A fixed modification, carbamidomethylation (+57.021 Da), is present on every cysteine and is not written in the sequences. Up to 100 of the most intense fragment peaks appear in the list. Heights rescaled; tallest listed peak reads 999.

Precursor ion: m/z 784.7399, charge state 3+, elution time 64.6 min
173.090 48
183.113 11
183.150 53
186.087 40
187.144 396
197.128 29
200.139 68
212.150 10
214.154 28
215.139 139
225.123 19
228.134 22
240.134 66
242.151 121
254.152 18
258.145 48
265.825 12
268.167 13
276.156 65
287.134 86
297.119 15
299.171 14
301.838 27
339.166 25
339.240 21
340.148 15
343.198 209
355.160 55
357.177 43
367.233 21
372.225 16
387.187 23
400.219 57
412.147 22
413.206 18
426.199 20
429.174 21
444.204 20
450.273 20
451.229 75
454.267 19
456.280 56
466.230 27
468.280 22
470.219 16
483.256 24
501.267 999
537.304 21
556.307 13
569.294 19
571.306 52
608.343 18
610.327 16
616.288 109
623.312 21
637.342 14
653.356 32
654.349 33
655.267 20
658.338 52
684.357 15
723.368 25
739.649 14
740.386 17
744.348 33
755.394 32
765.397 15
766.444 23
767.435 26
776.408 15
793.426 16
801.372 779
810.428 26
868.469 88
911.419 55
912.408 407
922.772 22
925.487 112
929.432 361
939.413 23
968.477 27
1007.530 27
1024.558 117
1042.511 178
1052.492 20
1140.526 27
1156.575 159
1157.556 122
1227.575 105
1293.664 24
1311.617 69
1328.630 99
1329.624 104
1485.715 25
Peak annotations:
mz,ion
276.156,y2 +EK
501.267,y4 +PQ
616.288,y5 +D
744.348,y6 +Q
801.372,y7 +G
929.432,y8 +Q
1042.511,y9 +I
1156.575,y10 +N
1227.575,y11 +A
1328.630,y12 +T
215.139,b2 +TL
343.198,b3 +Q
456.280,b4 +L
571.306,b5 +D
658.338,b6 +S
755.394,b7 +P
868.469,b8 +I
925.487,b9 +G
1024.558,b10 +V
258.145,y2-H2O
387.187,y3-NH3
483.256,y4-H2O
911.419,y8-H2O
912.408,y8-NH3
1311.617,y12-NH3
197.128,b2-H2O
1007.530,b10-NH3
1293.664,b13-NH3
187.144,a2
173.090,int TA
186.087,int AN
200.139,int NI-CO
214.154,int LQ-CO
228.134,int NI
242.151,int LQ
287.134,int TAN
299.171,int ANI
355.160,int PQE
357.177,int QLD
367.233,int PIGV
400.219,int TANI
429.174,int QGQD
444.204,int QLDS
468.280,int PIGVT
1329.624,y12 isotope
Hits:
  TLQLDSPIGVTANIQGQDPQEK: 99%
Mods: none
Chemical formula: C100H166N28O37
Calculated mass: 2351.1969 Da
Error: +0.4 ppm
Explained intensity: 82%
Cleavages seen: 18 of 21
Protein: SMP-30/Gluconolactonase/LRE-like region domain-containing protein (SMACR_06488, A0A8S8ZM65)
Residues: 60-81
Protein's organism: Sordaria macrospora
Precursor neutral mass: 2351.198 Da
Order not fixed by the main ion series: T1-L2, P19-Q20, E21-K22

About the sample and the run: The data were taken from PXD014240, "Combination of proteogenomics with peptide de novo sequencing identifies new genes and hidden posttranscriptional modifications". The sample was taken from Sordaria macrospora. Experimental condition: strain: R19027 (wild type); genotype: wild type; genome: PRJNA391581; material: mycelium; time: 7 days; medium: BMM liquid medium; method: trypsin digestion, pH 8. The proteins were cleaved with trypsin.